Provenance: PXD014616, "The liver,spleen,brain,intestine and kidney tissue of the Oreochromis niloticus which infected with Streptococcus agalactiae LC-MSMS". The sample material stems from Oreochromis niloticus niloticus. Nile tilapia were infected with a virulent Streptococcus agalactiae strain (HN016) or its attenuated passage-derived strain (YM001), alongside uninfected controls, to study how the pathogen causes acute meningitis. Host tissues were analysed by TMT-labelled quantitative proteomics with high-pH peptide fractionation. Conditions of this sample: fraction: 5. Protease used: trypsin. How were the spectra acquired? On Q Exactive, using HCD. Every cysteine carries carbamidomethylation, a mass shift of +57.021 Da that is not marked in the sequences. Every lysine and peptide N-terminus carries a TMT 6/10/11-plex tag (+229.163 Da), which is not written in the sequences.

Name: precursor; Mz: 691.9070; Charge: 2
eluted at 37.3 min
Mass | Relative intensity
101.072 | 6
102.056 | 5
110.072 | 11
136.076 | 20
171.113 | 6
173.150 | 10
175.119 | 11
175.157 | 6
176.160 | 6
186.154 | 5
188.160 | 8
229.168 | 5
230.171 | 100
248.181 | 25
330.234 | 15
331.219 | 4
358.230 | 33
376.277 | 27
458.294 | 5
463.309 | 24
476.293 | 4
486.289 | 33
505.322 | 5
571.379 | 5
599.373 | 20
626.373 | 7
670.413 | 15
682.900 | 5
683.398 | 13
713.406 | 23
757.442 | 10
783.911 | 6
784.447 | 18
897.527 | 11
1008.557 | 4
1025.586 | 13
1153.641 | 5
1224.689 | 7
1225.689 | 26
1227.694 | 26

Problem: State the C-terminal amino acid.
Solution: Lysine, symbol K.

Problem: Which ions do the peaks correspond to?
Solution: 230.171: cleaved tag; 486.289: b2; 358.230: b1; 376.277: y1; 463.309: y2; 713.406: y4; 599.373: b3; 136.076: imm(Y); 784.447: y5; 330.234: a1; 670.413: b4; 1025.586: y7; 683.398: prec-NH3++; 897.527: y6; 757.442: b5; 626.373: y3; 101.072: imm(Q); 571.379: a3; 682.900: prec-H2O++; 458.294: a2; 1008.557: y7-NH3

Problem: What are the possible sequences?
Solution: QQLASYSK
Confidence: 0.99
Lower-ranked matches: n/a

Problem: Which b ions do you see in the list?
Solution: b1, b2, b3, b4 and b5.